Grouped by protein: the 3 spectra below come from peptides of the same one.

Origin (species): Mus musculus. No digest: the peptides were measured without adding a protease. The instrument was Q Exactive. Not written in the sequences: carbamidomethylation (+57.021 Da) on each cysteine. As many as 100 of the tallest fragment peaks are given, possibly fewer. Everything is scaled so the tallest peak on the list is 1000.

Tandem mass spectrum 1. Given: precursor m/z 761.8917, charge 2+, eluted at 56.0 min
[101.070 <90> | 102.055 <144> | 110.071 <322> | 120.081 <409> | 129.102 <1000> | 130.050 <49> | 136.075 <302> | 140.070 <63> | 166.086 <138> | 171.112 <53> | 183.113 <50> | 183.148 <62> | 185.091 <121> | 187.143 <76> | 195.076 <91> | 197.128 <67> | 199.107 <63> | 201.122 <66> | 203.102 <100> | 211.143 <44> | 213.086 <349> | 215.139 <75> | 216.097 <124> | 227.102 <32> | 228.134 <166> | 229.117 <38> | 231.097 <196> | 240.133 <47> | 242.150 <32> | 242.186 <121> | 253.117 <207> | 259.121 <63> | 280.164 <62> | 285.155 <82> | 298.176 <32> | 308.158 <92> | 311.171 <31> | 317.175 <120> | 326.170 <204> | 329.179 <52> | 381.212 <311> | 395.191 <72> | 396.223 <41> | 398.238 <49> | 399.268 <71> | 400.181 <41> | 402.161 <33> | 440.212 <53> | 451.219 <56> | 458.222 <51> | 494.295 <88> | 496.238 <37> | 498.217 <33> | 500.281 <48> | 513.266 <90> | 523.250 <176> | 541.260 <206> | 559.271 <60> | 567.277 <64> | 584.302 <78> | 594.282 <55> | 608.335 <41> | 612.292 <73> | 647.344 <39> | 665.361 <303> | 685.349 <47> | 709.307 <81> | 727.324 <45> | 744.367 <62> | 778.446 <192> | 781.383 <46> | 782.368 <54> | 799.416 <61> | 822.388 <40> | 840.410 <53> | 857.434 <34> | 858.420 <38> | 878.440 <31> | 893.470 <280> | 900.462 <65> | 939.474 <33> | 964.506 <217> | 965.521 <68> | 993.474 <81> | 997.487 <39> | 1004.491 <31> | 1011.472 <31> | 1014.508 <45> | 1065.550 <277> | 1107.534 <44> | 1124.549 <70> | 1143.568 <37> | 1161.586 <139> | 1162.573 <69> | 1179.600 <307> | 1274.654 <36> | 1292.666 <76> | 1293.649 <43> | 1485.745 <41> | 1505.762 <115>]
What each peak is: 166.086 (y1), 253.117 (y2), 381.212 (y3), 494.295 (y4), 608.335 (y5), 665.361 (y6), 778.446 (y7), 893.470 (y8), 964.506 (y9), 1065.550 (y10), 1179.600 (y11), 231.097 (b2), 458.222 (b4), 559.271 (b5), 858.420 (b8), 647.344 (y6-H2O), 1161.586 (y11-H2O), 1162.573 (y11-NH3), 213.086 (b2-H2O), 326.170 (b3-H2O), 440.212 (b4-H2O), 541.260 (b5-H2O), 612.292 (b6-H2O), 727.324 (b7-H2O), 840.410 (b8-H2O), 1011.472 (b10-H2O), 1124.549 (b11-H2O), 102.055 (a1), 203.102 (a2), 171.112 (int(LG)), 187.143 (int(TL-CO)), 197.128 (int(TL-H2O)), 201.122 (int(DL-CO)), 215.139 (int(TL)), 216.097 (int(NT)), 228.134 (int(LN)), 229.117 (int(DL)), 242.186 (int(LK)), 285.155 (int(LGN)), 311.171 (int(TLN-H2O)), 329.179 (int(TLN)), 398.238 (int(LGNL)), 400.181 (int(DLGN)), 402.161 (int(NTAD)), 120.081 (immonium F)
Likeliest peptide: ETLNTADLGNLKSF
Reliability: secure, 99%

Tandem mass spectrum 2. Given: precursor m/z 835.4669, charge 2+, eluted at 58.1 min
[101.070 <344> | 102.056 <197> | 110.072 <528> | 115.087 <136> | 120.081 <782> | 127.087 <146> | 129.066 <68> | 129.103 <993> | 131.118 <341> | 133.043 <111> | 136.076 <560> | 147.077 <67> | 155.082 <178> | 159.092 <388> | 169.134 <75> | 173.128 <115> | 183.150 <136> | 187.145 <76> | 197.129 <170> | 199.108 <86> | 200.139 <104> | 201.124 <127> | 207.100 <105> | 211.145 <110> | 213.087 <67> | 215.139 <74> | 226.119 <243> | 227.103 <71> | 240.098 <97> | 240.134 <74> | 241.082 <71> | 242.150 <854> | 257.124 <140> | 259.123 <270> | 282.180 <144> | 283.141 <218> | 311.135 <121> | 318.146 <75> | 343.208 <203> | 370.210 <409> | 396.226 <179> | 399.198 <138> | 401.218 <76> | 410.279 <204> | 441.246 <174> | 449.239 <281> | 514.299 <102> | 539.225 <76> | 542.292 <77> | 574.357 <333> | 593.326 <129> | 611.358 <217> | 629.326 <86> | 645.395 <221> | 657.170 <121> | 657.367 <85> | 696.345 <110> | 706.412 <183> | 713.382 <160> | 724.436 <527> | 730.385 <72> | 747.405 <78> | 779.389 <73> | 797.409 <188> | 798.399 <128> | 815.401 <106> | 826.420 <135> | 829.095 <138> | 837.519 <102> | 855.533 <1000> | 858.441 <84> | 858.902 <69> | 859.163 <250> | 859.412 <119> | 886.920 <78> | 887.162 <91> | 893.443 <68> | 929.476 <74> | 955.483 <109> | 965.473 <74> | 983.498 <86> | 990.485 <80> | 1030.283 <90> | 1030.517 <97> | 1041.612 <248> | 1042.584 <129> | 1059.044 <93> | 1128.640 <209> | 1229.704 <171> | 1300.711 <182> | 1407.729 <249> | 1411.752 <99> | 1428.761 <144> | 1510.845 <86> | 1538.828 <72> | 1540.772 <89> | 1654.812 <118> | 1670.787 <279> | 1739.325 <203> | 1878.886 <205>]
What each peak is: 574.357 (y5), 645.395 (y6), 855.533 (y8), 1041.612 (y9), 1128.640 (y10), 1229.704 (y11), 1300.711 (y12), 242.150 (b2), 370.210 (b3), 441.246 (b4), 542.292 (b5), 629.326 (b6), 815.401 (b7), 713.382 (b13^2+), 1538.828 (b14), 837.519 (y8-H2O), 1411.752 (y13-NH3), 1407.729 (b13-H2O), 514.299 (a5), 1510.845 (a14), 282.180 (int(PLA)), 401.218 (int(AKNS)), 410.279 (int(PLAK)), 101.070 (immonium Q), 159.092 (immonium W)
Likeliest peptide: LQQATSWPLAKNSIL
Reliability: secure, 99%

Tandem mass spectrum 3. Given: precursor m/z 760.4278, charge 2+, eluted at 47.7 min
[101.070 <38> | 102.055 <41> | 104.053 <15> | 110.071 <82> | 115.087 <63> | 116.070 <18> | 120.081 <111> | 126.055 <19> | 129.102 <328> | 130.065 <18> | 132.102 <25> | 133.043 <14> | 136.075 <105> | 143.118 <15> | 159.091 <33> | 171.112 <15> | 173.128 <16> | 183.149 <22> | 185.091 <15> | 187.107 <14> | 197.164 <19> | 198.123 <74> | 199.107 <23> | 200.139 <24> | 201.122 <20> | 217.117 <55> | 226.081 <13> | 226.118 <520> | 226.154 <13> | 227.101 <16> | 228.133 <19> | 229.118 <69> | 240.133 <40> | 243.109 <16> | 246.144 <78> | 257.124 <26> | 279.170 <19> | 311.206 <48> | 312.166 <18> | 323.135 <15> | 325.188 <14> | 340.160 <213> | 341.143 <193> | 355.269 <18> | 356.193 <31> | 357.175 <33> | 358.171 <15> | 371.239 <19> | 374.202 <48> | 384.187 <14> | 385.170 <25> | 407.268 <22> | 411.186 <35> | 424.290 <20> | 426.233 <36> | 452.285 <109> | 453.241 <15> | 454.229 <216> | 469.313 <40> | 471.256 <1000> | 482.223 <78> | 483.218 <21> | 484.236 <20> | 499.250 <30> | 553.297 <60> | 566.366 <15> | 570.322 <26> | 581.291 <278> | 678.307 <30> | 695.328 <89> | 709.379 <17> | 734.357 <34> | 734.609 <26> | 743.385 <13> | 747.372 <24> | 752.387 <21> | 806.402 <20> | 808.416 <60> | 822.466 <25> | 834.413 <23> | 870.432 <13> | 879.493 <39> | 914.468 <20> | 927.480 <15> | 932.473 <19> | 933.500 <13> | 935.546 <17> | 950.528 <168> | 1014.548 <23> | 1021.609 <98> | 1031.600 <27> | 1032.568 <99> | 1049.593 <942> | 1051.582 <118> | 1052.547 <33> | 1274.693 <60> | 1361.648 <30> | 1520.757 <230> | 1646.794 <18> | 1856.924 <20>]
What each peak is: 132.102 (y1), 246.144 (y2), 374.202 (y3), 471.256 (y4), 570.322 (y5), 355.269 (b3), 469.313 (b4), 566.366 (b5), 879.493 (b8), 950.528 (b9), 1049.593 (b10), 228.133 (y2-H2O), 229.118 (y2-NH3), 356.193 (y3-H2O), 357.175 (y3-NH3), 453.241 (y4-H2O), 454.229 (y4-NH3), 553.297 (y5-NH3), 752.387 (y7-H2O), 452.285 (b4-NH3), 933.500 (b9-NH3), 1032.568 (b10-NH3), 143.118 (int(AV-CO)), 171.112 (int(AV)), 185.091 (int(PS)), 198.123 (int(PQ-CO)), 226.118 (int(PQ)), 243.109 (int(QN)), 325.188 (int(LNP)), 340.160 (int(PQN)), 385.170 (int(PSEA)), 411.186 (int(PPSE)), 482.223 (int(PPSEA)), 484.236 (int(PSEAV)), 581.291 (int(PPSEAV)), 101.070 (immonium Q), 102.055 (immonium E)
Likeliest peptide: KILNPPSEAVPQNL
Reliability: secure, 99%

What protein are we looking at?
BPI fold-containing family A member 2 (Bpifa2, P07743).

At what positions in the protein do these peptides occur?
KILNPPSEAVPQNL (33-46), LQQATSWPLAKNSIL (53-67), ETLNTADLGNLKSF (68-81).

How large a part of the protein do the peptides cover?
They cover 18% of the protein, 43 of its 235 residues.